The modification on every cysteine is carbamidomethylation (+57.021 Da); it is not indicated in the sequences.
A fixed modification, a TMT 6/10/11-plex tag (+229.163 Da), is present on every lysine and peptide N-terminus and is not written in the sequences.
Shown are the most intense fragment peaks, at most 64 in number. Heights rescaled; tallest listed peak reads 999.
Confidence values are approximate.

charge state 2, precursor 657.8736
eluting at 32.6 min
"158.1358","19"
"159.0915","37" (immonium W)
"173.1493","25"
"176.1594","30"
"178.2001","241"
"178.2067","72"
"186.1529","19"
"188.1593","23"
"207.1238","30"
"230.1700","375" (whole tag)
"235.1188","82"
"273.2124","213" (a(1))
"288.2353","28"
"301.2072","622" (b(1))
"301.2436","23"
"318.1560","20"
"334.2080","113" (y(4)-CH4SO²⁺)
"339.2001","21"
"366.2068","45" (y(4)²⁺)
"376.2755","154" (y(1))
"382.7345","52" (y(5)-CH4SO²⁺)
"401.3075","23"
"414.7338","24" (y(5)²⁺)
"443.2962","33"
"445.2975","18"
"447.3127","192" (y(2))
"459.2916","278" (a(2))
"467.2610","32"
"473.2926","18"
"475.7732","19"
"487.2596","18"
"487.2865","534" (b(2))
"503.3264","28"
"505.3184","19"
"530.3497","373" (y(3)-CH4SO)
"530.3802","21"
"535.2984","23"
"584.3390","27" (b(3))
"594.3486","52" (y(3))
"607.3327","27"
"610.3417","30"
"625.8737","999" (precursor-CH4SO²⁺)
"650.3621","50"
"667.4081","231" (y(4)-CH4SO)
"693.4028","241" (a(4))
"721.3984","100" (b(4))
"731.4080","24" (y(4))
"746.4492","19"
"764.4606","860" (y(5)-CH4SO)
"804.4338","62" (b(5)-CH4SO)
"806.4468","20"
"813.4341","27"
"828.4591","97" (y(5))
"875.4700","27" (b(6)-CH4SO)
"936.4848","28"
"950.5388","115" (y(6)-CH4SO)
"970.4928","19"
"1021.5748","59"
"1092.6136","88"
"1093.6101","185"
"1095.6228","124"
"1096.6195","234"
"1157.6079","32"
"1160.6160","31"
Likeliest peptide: AWPHM[Oxidation]AK [near certain, 99%]
Monoisotopic mass: 1313.7320 Da
Matched intensity: 76%
Bond coverage: 6 of 6
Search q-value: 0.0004
Protein: Triokinase/FMN cyclase (Tkfc, Q8VC30)
Organism: Mus musculus
Measured neutral mass: 1313.733 Da
Stretches of unproven order: none

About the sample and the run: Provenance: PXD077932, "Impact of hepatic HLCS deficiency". This one is from Mus musculus. Conditions of this sample: run type: fraction series; material: liver; genotype: Hlcs floxed; time: 24 h fasted; tmt mix: eGFP-injected control and iCre-injected Hlcs liver knockout; fraction: 9. Protease: trypsin. The mass spectrometer used was Orbitrap Fusion Lumos, with HCD as the fragmentation method.